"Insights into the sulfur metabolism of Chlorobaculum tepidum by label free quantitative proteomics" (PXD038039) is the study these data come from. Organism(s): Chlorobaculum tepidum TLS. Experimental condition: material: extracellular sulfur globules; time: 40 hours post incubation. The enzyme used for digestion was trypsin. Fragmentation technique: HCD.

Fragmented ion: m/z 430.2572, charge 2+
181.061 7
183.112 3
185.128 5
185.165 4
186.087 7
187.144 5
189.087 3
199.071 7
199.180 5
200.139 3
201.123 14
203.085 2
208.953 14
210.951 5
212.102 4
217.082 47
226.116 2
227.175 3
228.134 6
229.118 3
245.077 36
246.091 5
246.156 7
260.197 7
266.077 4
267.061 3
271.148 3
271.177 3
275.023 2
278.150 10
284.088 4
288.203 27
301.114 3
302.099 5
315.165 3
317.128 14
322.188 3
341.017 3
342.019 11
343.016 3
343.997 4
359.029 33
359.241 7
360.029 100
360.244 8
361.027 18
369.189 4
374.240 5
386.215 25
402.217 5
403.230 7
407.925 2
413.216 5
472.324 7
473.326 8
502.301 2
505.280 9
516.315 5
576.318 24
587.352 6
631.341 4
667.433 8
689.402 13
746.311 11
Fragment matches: 576.318: y5 | 689.402: y6 | 505.280: y4 | 260.197: y2 | 374.240: y3
Possible identities:
1. GLIAMNIK: probable
Mods: none
Mass error: +0.2 ppm
Bonds covered: 5 of 7
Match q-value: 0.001
Protein's organism: Chlorobaculum tepidum